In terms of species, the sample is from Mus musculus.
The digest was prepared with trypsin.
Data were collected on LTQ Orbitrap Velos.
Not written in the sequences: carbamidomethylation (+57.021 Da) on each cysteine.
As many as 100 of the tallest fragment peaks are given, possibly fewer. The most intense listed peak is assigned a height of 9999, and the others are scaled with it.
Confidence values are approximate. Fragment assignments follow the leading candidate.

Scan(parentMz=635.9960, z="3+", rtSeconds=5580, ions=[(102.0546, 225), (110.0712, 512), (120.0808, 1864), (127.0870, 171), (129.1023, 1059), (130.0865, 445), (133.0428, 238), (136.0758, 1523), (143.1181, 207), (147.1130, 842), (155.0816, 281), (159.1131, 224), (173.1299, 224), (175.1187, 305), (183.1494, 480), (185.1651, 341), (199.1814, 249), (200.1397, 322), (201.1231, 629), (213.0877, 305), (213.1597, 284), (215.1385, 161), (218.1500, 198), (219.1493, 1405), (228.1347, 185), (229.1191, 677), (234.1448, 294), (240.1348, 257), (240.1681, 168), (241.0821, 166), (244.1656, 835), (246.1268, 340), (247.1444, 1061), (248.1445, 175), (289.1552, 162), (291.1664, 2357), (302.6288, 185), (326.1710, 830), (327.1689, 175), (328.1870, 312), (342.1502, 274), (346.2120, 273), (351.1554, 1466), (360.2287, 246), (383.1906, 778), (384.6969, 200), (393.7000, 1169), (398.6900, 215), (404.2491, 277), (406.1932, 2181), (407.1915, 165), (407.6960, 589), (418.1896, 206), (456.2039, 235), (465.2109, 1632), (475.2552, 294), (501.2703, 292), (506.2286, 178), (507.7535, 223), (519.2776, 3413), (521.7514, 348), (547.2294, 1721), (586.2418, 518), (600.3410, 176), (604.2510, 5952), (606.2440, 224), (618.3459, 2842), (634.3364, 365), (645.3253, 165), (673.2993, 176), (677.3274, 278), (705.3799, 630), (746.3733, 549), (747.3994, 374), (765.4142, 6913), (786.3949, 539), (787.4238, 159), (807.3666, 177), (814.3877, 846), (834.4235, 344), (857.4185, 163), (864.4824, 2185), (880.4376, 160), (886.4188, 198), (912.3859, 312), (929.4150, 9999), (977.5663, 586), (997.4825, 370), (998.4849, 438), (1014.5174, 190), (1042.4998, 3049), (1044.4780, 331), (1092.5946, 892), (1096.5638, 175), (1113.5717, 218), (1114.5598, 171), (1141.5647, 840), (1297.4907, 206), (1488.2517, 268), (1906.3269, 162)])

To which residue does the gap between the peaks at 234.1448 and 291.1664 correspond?
The difference is 57.0216, which corresponds to glycine (G), residue mass 57.0215.

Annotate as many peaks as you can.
{"147.1130": "y(1) +K", "234.1448": "y(2) +S", "291.1664": "y(3) +G", "406.1932": "y(4) +D", "519.2776": "y(5) +I", "618.3459": "y(6) +V", "765.4142": "y(7) +F", "864.4824": "y(8) +V", "977.5663": "y(9) +L", "1092.5946": "y(10) +D", "418.1896": "b(3) +RCT", "547.2294": "b(4) +E", "604.2510": "b(5) +G", "302.6288": "b(5)++", "351.1554": "b(6)++ +P", "814.3877": "b(7) +I", "407.6960": "b(7)++", "929.4150": "b(8) +D", "465.2109": "b(8)++", "1042.4998": "b(9) +L", "521.7514": "b(9)++", "1141.5647": "b(10) +V", "880.4376": "b(16)++", "129.1023": "y(1)-H2O", "130.0865": "y(1)-NH3", "501.2703": "y(5)-H2O", "600.3410": "y(6)-H2O", "747.3994": "y(7)-H2O", "586.2418": "b(5)-H2O", "342.1502": "b(6)-H2O++", "398.6900": "b(7)-H2O++", "912.3859": "b(8)-NH3", "456.2039": "b(8)-H2O++", "786.3949": "a(7)", "1113.5717": "a(10)", "127.0870": "int. GP-CO", "155.0816": "int. GP", "185.1651": "int. LV-CO", "201.1231": "int. ID-CO", "213.1597": "int. LV", "219.1493": "int. VF-CO", "229.1191": "int. ID", "247.1444": "int. VF", "326.1710": "int. PID", "328.1870": "int. DLV", "346.2120": "int. VFV", "360.2287": "int. LVF", "383.1906": "int. GPID", "475.2552": "int. DLVF", "102.0546": "immonium E", "120.0808": "immonium F", "133.0428": "immonium C(cam)"}

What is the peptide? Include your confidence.
RCTEGPIDLVFVIDGSK
Chance of being right: 0.99

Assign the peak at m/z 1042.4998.
The signal at m/z 1042.4998 corresponds to b(9), namely the first 9 residues (RCTEGPIDL), charge 1+.

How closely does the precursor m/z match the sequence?
The calculated m/z comes out at 635.9961, for an error of -0.2 ppm.

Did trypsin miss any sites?
1 altogether: after R1.